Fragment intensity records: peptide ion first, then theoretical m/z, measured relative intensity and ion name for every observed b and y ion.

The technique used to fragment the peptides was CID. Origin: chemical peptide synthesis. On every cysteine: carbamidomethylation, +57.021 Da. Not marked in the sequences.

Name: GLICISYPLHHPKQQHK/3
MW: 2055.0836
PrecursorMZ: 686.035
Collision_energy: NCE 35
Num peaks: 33
284.17 68 y2
284.20 68 b3
383.22 37 y6++
412.23 7 y3
444.23 131 b4
451.75 47 y7++
520.28 34 y8++
540.29 30 y4
557.31 98 b5
576.82 15 y9++
577.80 25 b10++
625.35 270 y10++
644.34 69 b6
646.33 15 b11++
668.38 204 y5
706.88 229 y11++
750.40 999 y12++
758.91 3 b13++
765.44 56 y6
806.94 657 y13++
807.41 657 b7
886.95 988 y14++
886.97 988 b15++
902.50 25 y7
904.46 29 b8
943.50 176 y15++
955.50 119 b16++
1017.54 2 b9
1039.55 4 y8
1152.64 2 y9
1154.60 13 b10
1249.69 3 y10
1291.66 10 b11

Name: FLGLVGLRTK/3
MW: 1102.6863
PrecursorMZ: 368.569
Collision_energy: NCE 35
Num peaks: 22
147.11 5 y1
202.63 1 y3++
261.16 403 b2
287.69 26 y5++
318.18 15 b3
337.22 4 y6++
393.76 26 y7++
404.26 12 y3
422.27 999 y8++
428.77 2 b8++
431.27 45 b4
478.82 362 y9++
479.30 357 b9++
517.35 11 y4
530.33 4 b5
574.37 74 y5
587.36 1 b6
673.44 29 y6
700.44 1 b7
786.52 1 y7
843.54 1 y8
856.54 1 b8

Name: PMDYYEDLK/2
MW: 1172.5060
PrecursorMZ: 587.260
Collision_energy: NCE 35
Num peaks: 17
229.10 105 b2
260.20 326 y2
344.13 171 b3
375.22 51 y3
415.70 4 y6++
473.21 3 y7++
504.27 58 y4
507.19 69 b4
538.73 5 y8++
667.33 171 y5
670.25 45 b5
799.30 67 b6
830.39 207 y6
914.32 704 b7
945.42 999 y7
1027.41 42 b8
1076.46 216 y8

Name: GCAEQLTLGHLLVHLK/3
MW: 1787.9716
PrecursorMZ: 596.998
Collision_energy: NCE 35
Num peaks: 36
199.13 2 y3++
218.06 50 b2
248.67 1 y4++
260.20 2 y2
289.10 21 b3
397.26 5 y3
418.14 14 b4
430.28 12 y7++
458.79 20 y8++
496.32 10 y4
515.33 38 y9++
534.25 3 b10++
546.20 7 b5
565.86 69 y10++
590.79 2 b11++
609.41 8 y5
622.40 65 y11++
647.33 5 b12++
659.28 12 b6
686.43 97 y12++
696.87 3 b13++
722.49 9 y6
750.95 299 y13++
760.33 8 b7
765.40 4 b14++
786.47 999 y14++
821.94 8 b15++
859.55 3 y7
873.41 7 b8
916.57 5 y8
930.43 2 b9
1029.66 2 y9
1067.49 1 b10
1130.70 1 y10
1243.79 1 y11
1392.73 1 b13

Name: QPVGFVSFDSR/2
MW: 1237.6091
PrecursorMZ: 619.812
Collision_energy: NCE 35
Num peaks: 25
175.12 1 y1
226.12 1 b2
262.15 53 y2
306.14 1 y5++
325.19 2 b3
355.68 1 y6++
377.18 18 y3
382.21 1 b4
429.21 5 y7++
457.72 3 y8++
507.26 22 y9++
524.25 29 y4
529.28 2 b5
555.78 2 y10++
611.28 999 y5
628.35 1 b6
710.35 185 y6
715.38 1 b7
857.42 14 y7
862.45 1 b8
914.44 34 y8
977.47 17 b9
1013.51 9 y9
1064.50 1 b10
1110.56 1 y10

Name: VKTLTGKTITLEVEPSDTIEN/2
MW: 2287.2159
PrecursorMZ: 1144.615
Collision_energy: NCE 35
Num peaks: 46
329.22 1 b3
375.19 3 y3
442.30 12 b4
476.24 18 y4
522.33 5 b10++
543.35 20 b5
591.26 11 y5
600.37 12 b6
643.39 124 b12++
678.29 7 y6
692.92 6 b13++
728.47 63 b7
757.45 68 b14++
775.35 528 y7
829.51 24 b8
849.49 13 b16++
873.44 7 y16++
904.39 173 y8
907.00 85 b17++
923.97 5 y17++
942.60 220 b9
957.53 73 b18++
980.51 4 y18++
1003.46 68 y9
1014.07 219 b19++
1031.03 9 y19++
1043.65 110 b10
1078.59 430 b20++
1095.08 6 y20++
1132.50 54 y10
1156.73 311 b11
1245.58 49 y11
1285.77 239 b12
1346.63 90 y12
1384.84 521 b13
1459.72 13 y13
1513.88 999 b14
1560.76 13 y14
1610.94 14 b15
1688.86 12 y15
1697.97 22 b16
1745.88 36 y16
1813.00 56 b17
1846.93 26 y17
1914.04 9 b18
1960.01 7 y18

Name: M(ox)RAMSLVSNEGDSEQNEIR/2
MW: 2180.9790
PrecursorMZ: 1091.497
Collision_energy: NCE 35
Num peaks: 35
417.25 8 y3
506.22 7 b4
524.24 8 y9++
531.29 27 y4
568.27 29 b10++
654.29 37 b12++
659.35 130 y5
706.34 42 b6
762.33 32 b14++
788.39 18 y6
795.37 9 y14++
805.41 34 b7
826.36 20 b15++
875.42 999 y7
883.38 18 b16++
904.41 28 y16++
939.93 9 y17++
947.90 17 b17++
1004.44 38 b18++
1006.48 50 b9
1047.47 365 y9
1135.52 72 b10
1176.51 33 y10
1192.54 19 b11
1290.56 35 y11
1307.57 442 b12
1377.59 65 y12
1476.66 77 y13
1523.65 47 b14
1589.74 68 y14
1676.77 19 y15
1765.75 6 b16
1807.81 11 y16
1878.85 22 y17
1894.79 55 b17

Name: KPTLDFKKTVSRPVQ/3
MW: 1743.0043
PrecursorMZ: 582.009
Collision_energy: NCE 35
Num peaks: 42
220.65 1 b4++
226.15 42 b2
246.14 1 y2
250.15 3 y4++
278.16 3 b5++
293.67 1 y5++
327.20 3 b3
343.20 23 y3
343.20 23 y6++
393.73 5 y7++
415.74 15 b7++
440.29 22 b4
457.77 146 y8++
479.79 207 b8++
499.30 63 y4
521.82 58 y9++
530.31 66 b9++
555.31 203 b5
586.33 81 y5
595.36 205 y10++
623.36 16 b11++
652.87 47 y11++
685.40 166 y6
701.41 49 b12++
702.38 78 b6
709.41 33 y12++
749.94 13 b13++
759.94 197 y13++
786.45 375 y7
799.47 281 b14++
808.46 999 y14++
830.48 167 b7
914.54 84 y8
958.57 9 b8
1042.64 5 y9
1059.62 2 b9
1158.69 1 b10
1189.71 3 y10
1245.72 1 b11
1304.73 1 y11
1417.82 1 y12
1498.87 1 b13

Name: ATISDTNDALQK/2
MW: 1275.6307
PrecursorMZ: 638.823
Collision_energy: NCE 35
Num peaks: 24
275.17 76 y2
286.18 29 b3
373.21 88 b4
388.26 113 y3
395.21 3 y7++
452.72 18 y8++
459.29 105 y4
488.24 80 b5
496.24 19 y9++
552.78 999 y10++
574.32 94 y5
589.28 60 b6
603.30 66 y11++
688.36 177 y6
703.33 22 b7
789.41 274 y7
818.35 60 b8
889.39 56 b9
904.44 383 y8
991.47 887 y9
1002.47 81 b10
1104.55 142 y10
1130.53 129 b11
1205.60 1 y11